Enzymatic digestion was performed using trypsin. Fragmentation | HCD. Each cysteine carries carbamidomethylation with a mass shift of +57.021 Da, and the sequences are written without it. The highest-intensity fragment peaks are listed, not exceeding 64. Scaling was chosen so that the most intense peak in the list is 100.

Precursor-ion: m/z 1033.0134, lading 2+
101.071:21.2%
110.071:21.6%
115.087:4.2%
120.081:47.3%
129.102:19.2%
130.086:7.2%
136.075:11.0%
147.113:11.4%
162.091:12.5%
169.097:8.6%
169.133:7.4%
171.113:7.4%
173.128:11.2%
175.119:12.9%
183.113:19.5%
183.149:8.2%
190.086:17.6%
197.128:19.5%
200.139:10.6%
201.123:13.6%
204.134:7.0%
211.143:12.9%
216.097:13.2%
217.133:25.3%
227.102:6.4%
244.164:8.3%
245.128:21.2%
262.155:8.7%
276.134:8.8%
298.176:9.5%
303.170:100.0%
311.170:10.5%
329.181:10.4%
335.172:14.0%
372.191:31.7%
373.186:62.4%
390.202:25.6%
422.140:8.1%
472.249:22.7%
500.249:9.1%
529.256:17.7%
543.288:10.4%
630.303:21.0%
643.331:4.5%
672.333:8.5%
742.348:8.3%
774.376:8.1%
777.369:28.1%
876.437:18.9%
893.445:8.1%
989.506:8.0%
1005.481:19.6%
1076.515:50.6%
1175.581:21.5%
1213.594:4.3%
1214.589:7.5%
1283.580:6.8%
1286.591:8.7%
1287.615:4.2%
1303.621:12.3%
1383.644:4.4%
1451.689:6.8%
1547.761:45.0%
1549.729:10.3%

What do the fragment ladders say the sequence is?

With m/z 1033.0134 and charge 2+, the precursor has a neutral mass of 2064.012 Da.

y-ion ladder, read starting at the C-terminus, from H2O plus a proton (19.018):
y1 147.113: +128.095 = K
y2 204.134: +57.021 = G
y3 335.172: +131.038 = M
y5 529.256: +194.084 = perhaps G + H (order unknown)
y6 630.303: +101.047 = T
y7 777.369: +147.066 = F
y8 876.437: +99.068 = V
y9 1005.481: +129.044 = E
y10 1076.515: +71.034 = A
y11 1175.581: +99.066 = V
y? 1547.761: +372.180 = residues not identified by this step
Intact peptide (MH+) less the final y ion: 517.26 = residues not identified by this step

In the b series, reading runs from the N-terminus and begins at a proton (1.007):
b1 190.086: +189.079 = F with the terminal +42.01
b2 303.170: +113.084 = L/I
b3 390.202: +87.032 = S
b? 989.506: +599.304 = residues not identified by this step

Across the two ladders, b 390.202 to the complement of y 1547.761: 128.06 = Q

Putting the steps together: [Acetyl]-FLSQ[372.180 Da]VAEVFT[194.084 Da]MGK. This is not a full sequence. L stands for leucine or isoleucine, which have the same mass.

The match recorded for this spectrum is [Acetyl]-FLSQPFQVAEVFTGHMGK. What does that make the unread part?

372.180 Da is PFQ, whose residues add up to 372.180.
194.084 Da is GH, whose residues add up to 194.080.
The peptide's calculated mass is 2064.014 Da.

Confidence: almost certain, 99%
Labelled peaks: 101.07 = Q immonium; 110.07 = H immonium; 120.08 = F immonium; 129.10 = y(1)-H2O; 130.09 = y(1)-NH3; 147.11 = y(1); 162.09 = a(1); 171.11 = int VA; 173.13 = int LS-CO; 183.11 = int LS-H2O; 190.09 = b(1); 201.12 = int LS; 204.13 = y(2); 216.10 = int SQ; 217.13 = int PF-CO; 245.13 = int PF; 276.13 = int FQ; 303.17 = b(2); 311.17 = int LSQ-H2O; 329.18 = int LSQ; 335.17 = y(3); 372.19 = b(3)-H2O; 373.19 = int QPF; 390.20 = b(3); 500.25 = b(4)-H2O; 529.26 = y(5); 543.29 = int PFQVA; 630.30 = y(6); 672.33 = int PFQVAE; 777.37 = y(7); 876.44 = y(8); 989.51 = b(8); 1005.48 = y(9); 1076.52 = y(10); 1175.58 = y(11); 1547.76 = y(14)